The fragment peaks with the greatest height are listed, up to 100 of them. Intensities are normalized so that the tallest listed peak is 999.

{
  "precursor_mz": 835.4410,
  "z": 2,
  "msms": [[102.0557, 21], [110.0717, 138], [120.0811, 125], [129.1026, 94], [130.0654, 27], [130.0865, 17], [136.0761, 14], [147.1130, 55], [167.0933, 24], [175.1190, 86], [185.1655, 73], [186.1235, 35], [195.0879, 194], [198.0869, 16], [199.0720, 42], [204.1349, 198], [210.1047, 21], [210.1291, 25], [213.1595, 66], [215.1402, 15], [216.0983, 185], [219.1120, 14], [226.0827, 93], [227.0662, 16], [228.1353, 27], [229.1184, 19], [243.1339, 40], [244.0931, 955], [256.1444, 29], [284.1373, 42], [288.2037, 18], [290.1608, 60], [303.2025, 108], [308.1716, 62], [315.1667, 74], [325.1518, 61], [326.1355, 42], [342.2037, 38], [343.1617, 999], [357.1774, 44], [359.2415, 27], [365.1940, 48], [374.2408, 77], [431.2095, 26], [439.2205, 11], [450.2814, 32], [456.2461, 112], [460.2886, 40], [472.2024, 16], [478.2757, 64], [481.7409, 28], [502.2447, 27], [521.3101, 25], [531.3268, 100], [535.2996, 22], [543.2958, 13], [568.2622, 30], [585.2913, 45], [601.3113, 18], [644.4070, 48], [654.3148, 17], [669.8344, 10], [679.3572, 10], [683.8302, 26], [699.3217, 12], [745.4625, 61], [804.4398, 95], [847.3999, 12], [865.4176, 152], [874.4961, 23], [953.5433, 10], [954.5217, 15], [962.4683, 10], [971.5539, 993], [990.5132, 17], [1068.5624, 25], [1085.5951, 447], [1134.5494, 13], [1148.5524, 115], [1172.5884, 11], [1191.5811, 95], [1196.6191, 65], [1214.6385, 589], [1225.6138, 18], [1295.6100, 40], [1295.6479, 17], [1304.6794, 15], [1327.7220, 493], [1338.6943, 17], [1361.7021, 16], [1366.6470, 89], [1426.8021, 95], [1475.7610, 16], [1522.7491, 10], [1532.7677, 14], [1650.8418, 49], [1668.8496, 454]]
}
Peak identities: y1 +R (175.1190), y2 +I (288.2037), y3 +A (359.2415), y4 +T (460.2886), y5 +A (531.3268), y6 +I (644.4070), y7 +T (745.4625), y8 +E (874.4961), y9 +P (971.5539), y10 +N (1085.5951), y11 +E (1214.6385), y12 +I (1327.7220), y13 +V (1426.8021), b2 +NE (244.0931), b3 +V (343.1617), b4 +I (456.2461), b5 +E (585.2913), y9-H2O (953.5433), y9-NH3 (954.5217), y10-NH3 (1068.5624), y11-H2O (1196.6191), b2-H2O (226.0827), b2-NH3 (227.0662), b3-H2O (325.1518), b3-NH3 (326.1355), b4-NH3 (439.2205), b5-NH3 (568.2622), a2 (216.0983), a3 (315.1667), internal-VI-CO (185.1655), internal-VI (213.1595), internal-TI (215.1402), internal-EV (229.1184), internal-IE (243.1339), internal-EVI (342.2037), internal-IEN (357.1774), E immonium (102.0557)
Proposed peptide: NEVIENPETIATAIR
Posterior probability: 99%
Alternative assignments: -
Modifications: none
Formula: C71H120N20O26
Monoisotopic mass: 1668.8683 Da
Error: -0.5 ppm
Cleavages seen: 13 of 14
Protein's organism: Bacillus subtilis
Neutral mass: 1668.867 Da
Stretches of unproven order: N1-E2

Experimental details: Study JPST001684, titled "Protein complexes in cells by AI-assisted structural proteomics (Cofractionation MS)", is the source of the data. The origin of the sample is Bacillus subtilis subsp. subtilis str. 168. Recorded for this sample: strain: 168. Digestion protease: trypsin. Data were collected on Q Exactive.